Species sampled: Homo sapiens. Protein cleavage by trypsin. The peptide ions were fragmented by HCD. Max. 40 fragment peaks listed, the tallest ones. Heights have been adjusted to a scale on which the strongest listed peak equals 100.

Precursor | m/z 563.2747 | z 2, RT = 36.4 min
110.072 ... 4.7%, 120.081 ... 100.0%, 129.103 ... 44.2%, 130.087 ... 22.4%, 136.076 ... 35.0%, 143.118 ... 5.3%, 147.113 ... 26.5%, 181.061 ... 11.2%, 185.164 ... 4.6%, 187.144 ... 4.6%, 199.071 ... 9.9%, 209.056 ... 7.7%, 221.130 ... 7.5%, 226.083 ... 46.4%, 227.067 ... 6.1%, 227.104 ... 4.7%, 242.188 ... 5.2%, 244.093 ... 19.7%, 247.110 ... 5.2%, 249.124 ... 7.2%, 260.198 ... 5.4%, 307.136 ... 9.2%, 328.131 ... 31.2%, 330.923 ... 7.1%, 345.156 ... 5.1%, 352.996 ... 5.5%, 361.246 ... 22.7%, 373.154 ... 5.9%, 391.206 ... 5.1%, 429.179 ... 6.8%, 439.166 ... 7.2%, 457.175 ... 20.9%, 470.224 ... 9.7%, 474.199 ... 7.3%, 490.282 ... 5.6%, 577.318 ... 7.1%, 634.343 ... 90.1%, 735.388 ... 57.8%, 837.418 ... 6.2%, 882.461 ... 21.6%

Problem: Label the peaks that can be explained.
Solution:
- 120.081: imm(F)
- 634.343: y6
- 735.388: y7
- 226.083: b2-H2O
- 129.103: y1-H2O
- 147.113: y1
- 361.246: y3
- 130.087: y1-NH3
- 882.461: y8
- 244.093: b2
- 221.130: int FT-CO
- 474.199: b4-H2O
- 249.124: int FT
- 577.318: y5
- 227.067: b2-NH3
- 373.154: b3-H2O
- 490.282: y4
- 260.198: y2
- 242.188: y2-H2O

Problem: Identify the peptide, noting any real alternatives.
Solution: ENFTGSETLK 0.99

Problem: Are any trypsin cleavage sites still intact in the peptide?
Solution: No site was missed.